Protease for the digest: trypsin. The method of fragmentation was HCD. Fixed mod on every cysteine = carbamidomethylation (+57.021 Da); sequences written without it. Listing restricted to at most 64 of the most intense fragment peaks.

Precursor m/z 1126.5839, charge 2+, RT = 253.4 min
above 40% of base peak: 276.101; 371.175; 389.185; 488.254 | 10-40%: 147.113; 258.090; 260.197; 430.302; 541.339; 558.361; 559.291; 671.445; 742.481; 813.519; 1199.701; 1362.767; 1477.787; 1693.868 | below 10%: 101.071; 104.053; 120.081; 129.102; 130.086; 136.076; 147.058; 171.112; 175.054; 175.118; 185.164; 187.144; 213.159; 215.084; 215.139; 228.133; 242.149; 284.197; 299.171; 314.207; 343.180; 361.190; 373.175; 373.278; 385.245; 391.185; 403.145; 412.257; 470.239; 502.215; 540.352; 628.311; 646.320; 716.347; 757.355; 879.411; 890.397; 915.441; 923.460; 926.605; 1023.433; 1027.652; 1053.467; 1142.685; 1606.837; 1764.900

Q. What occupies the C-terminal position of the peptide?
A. Lysine, i.e. K.

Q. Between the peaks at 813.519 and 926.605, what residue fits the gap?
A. Measured gap 113.086 versus residue mass 113.084: a match to leucine or isoleucine (L/I).

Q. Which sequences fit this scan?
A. (+43.01)-MTLVASEDYGDTLAAIQGLLK
Conf.: high
Next best: none found

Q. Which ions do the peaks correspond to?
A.
101.07,imm Q
104.05,imm M
129.10,y1-H2O
130.09,y1-NH3
136.08,imm Y
147.06,a1
147.11,y1
171.11,int VA
175.05,b1
185.16,int LV-CO
187.14,int TL-CO
213.16,int LV
215.14,int TL
242.15,int IQ
258.09,b2-H2O
260.20,y2
276.10,b2
284.20,int LVA
299.17,int IQG
314.21,int TLV
361.19,a3
371.18,b3-H2O
373.28,y3
385.25,int TLVA
389.19,b3
403.15,int ASED
412.26,int IQGL
430.30,y4
470.24,b4-H2O
488.25,b4
541.34,y5-NH3
558.36,y5
559.29,b5
628.31,b6-H2O
646.32,b6
671.45,y6
742.48,y7
757.36,b7-H2O
813.52,y8
890.40,b8
926.61,y9
1027.65,y10
1142.69,y11
1199.70,y12
1362.77,y13
1477.79,y14
1606.84,y15
1693.87,y16
1764.90,y17

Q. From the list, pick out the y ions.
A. y1, y2, y3, y4, y5, y6, y7, y8, y9, y10, y11, y12, y13, y14, y15, y16 and y17.

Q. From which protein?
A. Spectrin alpha chain, non-erythrocytic 1 (SPTAN1, Q13813), residues 1890 to 1910.

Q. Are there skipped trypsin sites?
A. It has none.